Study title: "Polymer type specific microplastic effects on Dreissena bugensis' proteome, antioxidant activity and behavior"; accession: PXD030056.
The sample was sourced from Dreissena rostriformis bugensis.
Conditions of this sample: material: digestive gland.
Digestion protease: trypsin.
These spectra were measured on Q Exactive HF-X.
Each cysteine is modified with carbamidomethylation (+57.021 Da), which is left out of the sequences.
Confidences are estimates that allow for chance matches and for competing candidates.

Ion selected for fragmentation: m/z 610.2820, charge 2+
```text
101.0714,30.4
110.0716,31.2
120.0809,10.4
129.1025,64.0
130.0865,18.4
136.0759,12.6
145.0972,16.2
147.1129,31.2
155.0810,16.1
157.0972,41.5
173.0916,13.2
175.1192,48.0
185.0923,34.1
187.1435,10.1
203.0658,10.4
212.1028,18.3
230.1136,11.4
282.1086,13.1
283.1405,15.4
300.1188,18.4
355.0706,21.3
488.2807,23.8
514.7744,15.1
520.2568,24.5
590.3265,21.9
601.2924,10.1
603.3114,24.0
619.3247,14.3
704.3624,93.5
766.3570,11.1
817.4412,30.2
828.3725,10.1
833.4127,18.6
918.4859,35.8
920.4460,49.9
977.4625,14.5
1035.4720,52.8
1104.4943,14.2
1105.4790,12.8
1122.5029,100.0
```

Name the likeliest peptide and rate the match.
PSDSENSNTIR (confidence 99%)

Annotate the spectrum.
a2 at 157.0972, y1 at 175.1192, b2 at 185.0923, internal SD at 203.0658, b3-H2O at 282.1086, b3 at 300.1188, y5 at 590.3265, y7 at 833.4127, y8 at 920.4460, y9 at 1035.4720, y10-H2O at 1104.4943, y10-NH3 at 1105.4790, y10 at 1122.5029